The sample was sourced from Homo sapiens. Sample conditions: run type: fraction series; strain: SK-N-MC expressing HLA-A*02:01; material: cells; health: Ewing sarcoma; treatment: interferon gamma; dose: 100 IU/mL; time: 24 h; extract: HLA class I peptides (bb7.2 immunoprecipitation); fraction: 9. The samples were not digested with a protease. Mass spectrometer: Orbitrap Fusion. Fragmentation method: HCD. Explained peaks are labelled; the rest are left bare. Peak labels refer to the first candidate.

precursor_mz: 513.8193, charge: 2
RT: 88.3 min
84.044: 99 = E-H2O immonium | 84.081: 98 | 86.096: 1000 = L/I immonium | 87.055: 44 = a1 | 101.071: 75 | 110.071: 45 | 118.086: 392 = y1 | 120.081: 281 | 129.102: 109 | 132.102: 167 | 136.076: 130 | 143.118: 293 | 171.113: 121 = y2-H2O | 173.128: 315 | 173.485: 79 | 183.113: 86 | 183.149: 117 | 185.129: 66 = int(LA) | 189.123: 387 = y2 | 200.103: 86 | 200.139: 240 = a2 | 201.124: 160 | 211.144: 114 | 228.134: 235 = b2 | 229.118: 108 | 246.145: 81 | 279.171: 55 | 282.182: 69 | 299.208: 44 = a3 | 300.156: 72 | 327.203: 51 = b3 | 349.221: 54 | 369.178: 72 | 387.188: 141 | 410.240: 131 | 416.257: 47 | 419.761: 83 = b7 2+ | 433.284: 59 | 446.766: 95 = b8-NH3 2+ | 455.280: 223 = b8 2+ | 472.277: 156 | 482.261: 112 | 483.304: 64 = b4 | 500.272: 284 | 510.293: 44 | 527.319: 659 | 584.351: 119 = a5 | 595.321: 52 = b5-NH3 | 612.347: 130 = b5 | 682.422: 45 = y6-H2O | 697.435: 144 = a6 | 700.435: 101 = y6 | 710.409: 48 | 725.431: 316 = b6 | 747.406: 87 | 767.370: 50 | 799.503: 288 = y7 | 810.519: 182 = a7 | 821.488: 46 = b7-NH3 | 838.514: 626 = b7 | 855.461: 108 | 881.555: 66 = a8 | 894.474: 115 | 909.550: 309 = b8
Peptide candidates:
  NLVRELLAV (secure)
Modified residues: none
Monoisotopic mass: 1025.6233 Da
Precursor mass error: +0.7 ppm
Intensity explained: 54%
Bond coverage: 7 of 8
Protein match: Phosphoserine aminotransferase (PSAT1, Q9Y617)
Taxon: Homo sapiens
Order taken from the database: N1-L2